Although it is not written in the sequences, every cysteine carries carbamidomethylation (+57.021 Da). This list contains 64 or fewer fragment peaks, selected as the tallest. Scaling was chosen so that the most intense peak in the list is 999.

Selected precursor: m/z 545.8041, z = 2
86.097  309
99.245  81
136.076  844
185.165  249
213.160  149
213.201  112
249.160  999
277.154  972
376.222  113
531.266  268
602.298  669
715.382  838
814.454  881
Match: YLVIANAGNR [90%]
Error: +0.5 ppm
Intensity explained: 97%
Bond coverage: 4 of 9
Precursor neutral mass: 1089.594 Da
Fragment ions: Imm-L/I at 86.10 | Imm-Y at 136.08 | int. LV-CO at 185.17 | int. LV at 213.16 | a2 at 249.16 | b2 at 277.15 | b3 at 376.22 | y5 at 531.27 | y6 at 602.30 | y7 at 715.38 | y8 at 814.45

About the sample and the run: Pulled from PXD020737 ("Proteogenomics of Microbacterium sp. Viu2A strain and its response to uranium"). This sample is of Microbacterium sp. origin. The protease used was trypsin. Analysis was carried out on Q Exactive HF.